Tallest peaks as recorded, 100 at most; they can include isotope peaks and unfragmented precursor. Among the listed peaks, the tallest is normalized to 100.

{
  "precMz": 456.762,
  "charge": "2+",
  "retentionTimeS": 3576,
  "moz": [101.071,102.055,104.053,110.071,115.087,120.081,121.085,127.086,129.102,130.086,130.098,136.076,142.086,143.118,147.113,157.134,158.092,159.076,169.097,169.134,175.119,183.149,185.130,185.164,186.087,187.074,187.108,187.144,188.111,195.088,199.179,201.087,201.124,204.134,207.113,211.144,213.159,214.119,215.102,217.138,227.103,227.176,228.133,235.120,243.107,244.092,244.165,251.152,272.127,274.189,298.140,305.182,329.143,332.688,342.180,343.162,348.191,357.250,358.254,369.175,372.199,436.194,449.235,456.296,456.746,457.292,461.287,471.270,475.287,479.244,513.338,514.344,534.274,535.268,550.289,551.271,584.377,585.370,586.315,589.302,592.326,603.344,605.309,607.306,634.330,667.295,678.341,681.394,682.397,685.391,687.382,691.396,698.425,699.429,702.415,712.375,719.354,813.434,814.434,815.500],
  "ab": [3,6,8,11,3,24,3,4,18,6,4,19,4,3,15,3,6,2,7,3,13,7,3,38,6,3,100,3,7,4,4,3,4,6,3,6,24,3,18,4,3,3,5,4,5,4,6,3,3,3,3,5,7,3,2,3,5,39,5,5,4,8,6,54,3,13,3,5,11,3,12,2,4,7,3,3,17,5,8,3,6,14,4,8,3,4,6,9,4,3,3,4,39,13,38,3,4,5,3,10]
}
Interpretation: DVNAGVPIK (0.99)
Calculated monoisotopic mass: 911.5076 Da; Precursor neutral mass: 911.509 Da; Residues whose order the peaks leave open: D1-V2, G5-V6, P7-I8
Annotation:
y1-H2O: 129.102
y1-NH3: 130.086
y1: 147.113
a2: 187.108
a2 13C: 188.111
b2: 215.102
internal AGV: 228.133
internal NAG: 243.107
b3: 329.143
internal VNAG: 342.180
y3: 357.250
y3 13C: 358.254
y5: 513.338
y5 13C: 514.344
y6: 584.377
y7-NH3: 681.394
y7-NH3 13C: 682.397
y7: 698.425
y7 13C: 699.429
Likely interfering peptide: MPHLLVAGTTGSGK, charge 3, m/z 456.92; its peaks: y2 204.134, y5 449.235, b4 479.244, b5 592.326, y7 607.306, y8 678.341, b6 691.396

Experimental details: The proteins underwent trypsin digestion. The measurements used Orbitrap Exploris 480 as the mass spectrometer and HCD for fragmentation.